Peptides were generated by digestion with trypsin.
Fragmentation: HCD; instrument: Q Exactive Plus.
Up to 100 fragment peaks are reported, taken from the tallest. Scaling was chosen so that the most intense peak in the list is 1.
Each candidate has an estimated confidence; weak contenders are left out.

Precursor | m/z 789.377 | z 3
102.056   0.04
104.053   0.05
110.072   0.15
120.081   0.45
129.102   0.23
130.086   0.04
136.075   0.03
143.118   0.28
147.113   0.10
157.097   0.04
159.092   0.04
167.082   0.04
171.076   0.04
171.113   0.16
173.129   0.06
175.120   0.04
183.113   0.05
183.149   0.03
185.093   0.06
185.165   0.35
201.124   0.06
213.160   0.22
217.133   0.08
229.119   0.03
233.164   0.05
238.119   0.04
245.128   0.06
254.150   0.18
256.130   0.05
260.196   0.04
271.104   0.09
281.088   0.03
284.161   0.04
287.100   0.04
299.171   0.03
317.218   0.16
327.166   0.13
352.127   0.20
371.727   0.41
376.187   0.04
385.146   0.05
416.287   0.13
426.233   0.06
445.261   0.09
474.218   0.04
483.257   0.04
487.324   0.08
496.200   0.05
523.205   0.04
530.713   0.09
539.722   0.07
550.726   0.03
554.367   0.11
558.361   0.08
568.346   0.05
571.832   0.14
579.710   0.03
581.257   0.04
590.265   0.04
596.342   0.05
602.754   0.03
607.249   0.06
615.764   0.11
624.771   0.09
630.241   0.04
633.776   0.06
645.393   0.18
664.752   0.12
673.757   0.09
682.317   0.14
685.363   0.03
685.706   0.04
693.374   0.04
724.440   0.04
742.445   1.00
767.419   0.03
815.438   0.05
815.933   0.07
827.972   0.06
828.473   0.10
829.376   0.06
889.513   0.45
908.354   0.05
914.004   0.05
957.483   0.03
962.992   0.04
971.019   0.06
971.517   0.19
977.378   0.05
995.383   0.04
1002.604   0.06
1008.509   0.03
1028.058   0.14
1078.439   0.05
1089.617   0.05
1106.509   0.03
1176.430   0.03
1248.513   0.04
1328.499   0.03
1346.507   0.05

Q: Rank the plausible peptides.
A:
* AVT(ph)PENHESMTSIFPSAAVGLK | 0.85
* AVTPENHES(ph)MTSIFPSAAVGLK | 0.10
The doubt is over which residue is modified.

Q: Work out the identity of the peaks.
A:
  102.056 E immonium
  104.053 M immonium
  110.072 H immonium
  120.081 F immonium
  129.102 y1-18
  130.086 y1-17
  143.118 a2
  147.113 y1
  157.097 int(VG)
  167.082 int(PS-18)
  171.113 b2
  173.129 int(SI-28)
  183.113 int(SI-18)
  185.093 int(PS)
  201.124 int(SI)
  217.133 int(FP-28)
  238.119 int(PSA-18)
  245.128 int(FP)
  254.150 b3-98
  256.130 int(PSA)
  260.196 y2
  281.088 int(VT(ph))
  299.171 int(AAVG)
  317.218 y3
  327.166 int(PSAA)
  352.127 b3
  371.727 y8^2
  416.287 y4
  426.233 int(PSAAV)
  445.261 y9^2
  474.218 b9-98^2
  483.257 int(PSAAVG)
  487.324 y5
  523.205 b9^2
  558.361 y6
  607.249 int(PENHE)
  630.241 b11-18^2
  633.776 b12-98^2
  645.393 y7
  673.757 b12-18^2
  724.440 y8-18
  742.445 y8
  889.513 y9
  1002.604 y10
  1176.430 b10
  1346.507 b12-18

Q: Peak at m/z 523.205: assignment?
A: For m/z 523.205, the assignment is b9^2: the first 9 residues (AVTPENHES), charge 2+.

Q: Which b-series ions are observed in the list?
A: b2, b3, b9 and b10.